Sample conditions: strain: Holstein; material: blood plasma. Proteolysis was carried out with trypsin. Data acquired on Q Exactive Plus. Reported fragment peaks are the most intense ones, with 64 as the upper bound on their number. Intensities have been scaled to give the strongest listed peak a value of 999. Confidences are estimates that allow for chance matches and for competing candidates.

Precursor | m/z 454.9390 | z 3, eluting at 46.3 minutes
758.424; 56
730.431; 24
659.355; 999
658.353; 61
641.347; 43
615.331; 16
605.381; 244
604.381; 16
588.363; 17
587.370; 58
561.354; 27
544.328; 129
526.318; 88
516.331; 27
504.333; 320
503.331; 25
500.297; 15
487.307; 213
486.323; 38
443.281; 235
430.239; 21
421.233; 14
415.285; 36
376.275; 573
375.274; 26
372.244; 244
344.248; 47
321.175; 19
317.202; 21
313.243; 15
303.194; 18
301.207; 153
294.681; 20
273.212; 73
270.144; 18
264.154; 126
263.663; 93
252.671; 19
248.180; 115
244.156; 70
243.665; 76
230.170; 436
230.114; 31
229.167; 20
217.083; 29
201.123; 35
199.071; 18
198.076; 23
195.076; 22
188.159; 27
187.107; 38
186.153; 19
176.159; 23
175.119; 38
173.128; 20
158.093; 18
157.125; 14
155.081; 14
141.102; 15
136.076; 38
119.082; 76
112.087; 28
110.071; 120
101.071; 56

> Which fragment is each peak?
376.275 is y1, 504.333 is y2, 252.671 is y2^2, 605.381 is y3, 303.194 is y3^2, 301.207 is b1, 372.244 is b2, 443.281 is b3, 544.328 is b4, 659.355 is b5, 758.424 is b6, 486.323 is y2-H2O, 487.307 is y2-NH3, 244.156 is y2-NH3^2, 587.370 is y3-H2O, 294.681 is y3-NH3^2, 526.318 is b4-H2O, 641.347 is b5-H2O, 273.212 is a1, 344.248 is a2, 415.285 is a3, 516.331 is a4, 730.431 is a6, 173.128 is internal VT-CO, 199.071 is internal TD-H2O, 201.123 is internal VT, 217.083 is internal TD, 230.114 is internal TQ, 101.071 is immonium Q, 230.170 is intact tag

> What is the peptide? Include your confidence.
[TMT6plex]-AAATDVTQK[TMT6plex], 99%